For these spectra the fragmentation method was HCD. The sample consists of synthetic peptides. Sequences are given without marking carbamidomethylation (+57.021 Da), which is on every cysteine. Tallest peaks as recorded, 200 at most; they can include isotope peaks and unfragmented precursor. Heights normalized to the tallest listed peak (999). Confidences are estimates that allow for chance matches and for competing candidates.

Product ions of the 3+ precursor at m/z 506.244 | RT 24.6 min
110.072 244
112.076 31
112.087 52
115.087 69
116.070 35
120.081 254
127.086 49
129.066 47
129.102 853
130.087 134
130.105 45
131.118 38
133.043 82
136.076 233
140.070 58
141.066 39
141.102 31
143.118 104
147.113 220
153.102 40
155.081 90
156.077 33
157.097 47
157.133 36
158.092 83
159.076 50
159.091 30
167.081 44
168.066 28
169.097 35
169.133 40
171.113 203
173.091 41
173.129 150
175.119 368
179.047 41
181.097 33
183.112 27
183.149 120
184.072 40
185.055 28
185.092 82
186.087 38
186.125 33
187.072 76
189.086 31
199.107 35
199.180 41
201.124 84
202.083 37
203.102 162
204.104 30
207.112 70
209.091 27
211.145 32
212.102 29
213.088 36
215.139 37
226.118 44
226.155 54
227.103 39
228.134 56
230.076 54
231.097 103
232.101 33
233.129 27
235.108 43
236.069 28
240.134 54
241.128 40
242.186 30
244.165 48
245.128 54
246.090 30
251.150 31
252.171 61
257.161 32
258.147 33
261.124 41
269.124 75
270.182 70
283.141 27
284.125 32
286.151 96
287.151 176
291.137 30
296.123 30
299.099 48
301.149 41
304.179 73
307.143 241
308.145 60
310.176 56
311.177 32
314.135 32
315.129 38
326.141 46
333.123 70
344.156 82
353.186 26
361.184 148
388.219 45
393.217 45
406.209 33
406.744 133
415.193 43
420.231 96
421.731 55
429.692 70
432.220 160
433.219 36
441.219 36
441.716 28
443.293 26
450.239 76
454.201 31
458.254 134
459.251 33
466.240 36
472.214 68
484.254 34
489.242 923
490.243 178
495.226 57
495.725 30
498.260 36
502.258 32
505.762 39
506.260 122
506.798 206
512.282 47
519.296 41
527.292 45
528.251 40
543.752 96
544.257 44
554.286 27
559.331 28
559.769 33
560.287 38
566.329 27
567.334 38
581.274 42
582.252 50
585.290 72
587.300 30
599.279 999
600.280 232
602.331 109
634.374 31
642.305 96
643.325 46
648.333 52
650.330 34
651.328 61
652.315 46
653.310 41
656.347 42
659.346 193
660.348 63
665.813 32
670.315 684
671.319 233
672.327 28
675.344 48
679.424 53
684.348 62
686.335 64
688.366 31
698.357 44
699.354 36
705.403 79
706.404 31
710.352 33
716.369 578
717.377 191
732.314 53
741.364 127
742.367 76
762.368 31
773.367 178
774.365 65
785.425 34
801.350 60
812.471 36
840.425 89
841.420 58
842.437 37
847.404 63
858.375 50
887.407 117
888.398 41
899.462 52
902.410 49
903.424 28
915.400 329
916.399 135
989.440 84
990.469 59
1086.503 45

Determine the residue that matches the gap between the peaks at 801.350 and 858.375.
The gap equals 57.025 and corresponds to glycine (G), which has a residue mass of 57.021.

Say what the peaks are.
y(1) +R 175.119; y(3) +GE 361.184; y(3) 2+ 181.097; y(4) +A 432.220; y(5) +G 489.242; y(5) 2+ 245.128; y(6) +L 602.331; y(7) +G 659.346; y(8) +G 716.369; y(9) +M 847.404; b(2) +RE 286.151; b(4) +PT 484.254; b(5) +D 599.279; b(6) +A 670.315; b(7) +M 801.350; b(8) +G 858.375; b(8) 2+ 429.692; b(9) +G 915.400; y(1)-NH3 158.092; y(3)-NH3 344.156; y(4)-NH3 415.193; y(5)-NH3 472.214; y(8)-H2O 698.357; b(2)-NH3 269.124; b(4)-H2O 466.240; b(5)-H2O 581.274; b(5)-NH3 582.252; b(5)-H2O 2+ 291.137; a(9) 887.407; GA internal 129.066; GL-CO internal 143.118; DA-CO internal 159.076; GL internal 171.113; GAG internal 186.087; DA internal 187.072; PT internal 199.107; EP-H2O internal 209.091; EP internal 227.103; GGL internal 228.134; MGG internal 246.090; PTD-H2O internal 296.123; PTD internal 314.135; GAGE internal 315.129; immonium R-NH3 112.087; y(5) M+1 490.243; b(5) M+1 600.280; y(7) M+1 660.348; b(6) M+1 671.319; b(6) M+2 672.327; y(8)-H2O M+1 699.354; y(8) M+1 717.377; b(9) M+1 916.399

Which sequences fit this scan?
REPTDAMGGLGAGER 0.99

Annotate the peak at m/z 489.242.
It is y(5) at m/z 489.242: the last 5 residues (GAGER), charge 1+.

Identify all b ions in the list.
b2, b4, b5, b6, b7, b8 and b9.